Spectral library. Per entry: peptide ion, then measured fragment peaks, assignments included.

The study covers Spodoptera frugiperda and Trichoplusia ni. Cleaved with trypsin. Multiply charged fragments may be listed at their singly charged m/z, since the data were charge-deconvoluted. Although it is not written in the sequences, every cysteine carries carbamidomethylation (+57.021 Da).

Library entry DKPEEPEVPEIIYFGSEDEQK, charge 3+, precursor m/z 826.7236
120.0808 26 imm. F
124.0393 32
129.1022 16 y1-H2O
136.0755 48 imm. Y
141.0655 8
147.1126 13 y1
175.1188 12
187.1438 29
188.0373 23
199.1075 17
201.1233 9
205.0639 50
215.1386 18
227.1022 57 b2-NH3
244.1654 20
249.1593 8
258.1436 12 y2-NH3
259.0925 19
270.1076 11
275.1706 10 y2
283.1441 13
312.1901 8
326.1703 18 int(PEV)
328.1638 7
334.1064 27
340.1843 32 int(PEI)
346.1756 12
354.1646 8
356.1446 14 int(PEE)
358.2079 25
372.1752 12
386.2030 11 y3-H2O
399.1503 18
427.2342 9
445.1393 9
445.2440 10
463.1484 34
471.2913 11
512.2355 15
519.2415 11 y4
531.2119 8
548.2369 10
582.2421 9 b5-NH3
599.2640 9 b5
608.3065 17
634.3557 17
681.3073 12 int(PEEPEV)
704.3699 8
721.3928 10
735.3124 12 y6
792.3339 50 y7
835.4376 11
924.4284 34 b8
939.4073 41 y8
1078.5909 100
1102.4646 33 y9
1125.5461 17
1150.5242 32 b10
1191.6750 9
1215.5503 9 y10
1226.5938 9
1263.6097 26 b11
1323.6449 39
1652.9445 8
How sure: 99%

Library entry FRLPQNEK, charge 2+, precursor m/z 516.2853
110.0717 42
115.0870 10
120.0811 43 imm. F
129.1025 100 y1-H2O
130.0865 65 y1-NH3
133.0432 7
136.0759 23
141.1024 5
147.1130 76 y1
158.0924 6
175.1192 32
183.0557 5
197.1286 5
201.1235 17
216.0981 6 int(NE-CO)
222.1244 5
225.0993 5
226.0832 9 int(NE-H2O)
226.1183 15 int(PQ)
229.1174 5
240.1344 16
243.6632 5
244.0934 7 int(NE)
245.1284 7
258.1452 51 y2-H2O
267.1176 9
276.1554 21 y2
287.1506 65 b2-NH3
296.1064 18
303.1450 8
304.1772 59 b2
340.1622 13 int(PQN)
355.1668 8
370.1971 8 b6-NH3++
373.1714 11 y3-NH3
389.2666 15 a3
390.1982 19 y3
400.2351 8 b3-NH3
417.2613 41 b3
469.2023 6 int(PQNE)
501.2285 6 y4-NH3
507.2813 6 precursor-H2O++
507.7755 14 precursor-NH3++
514.3153 5 b4
531.3414 31
562.2716 8
580.2736 6
614.3792 39 a5
615.3002 18
642.3735 84 b5
659.4016 9
709.3428 13
711.3925 9
713.4318 12
728.4133 30
739.3837 12 b6-NH3
756.4138 80 b6
857.4636 55 a7
876.4950 5
885.4569 36 b7
885.4732 6
903.4724 15
1015.5604 11
1032.5841 77
How sure: 99%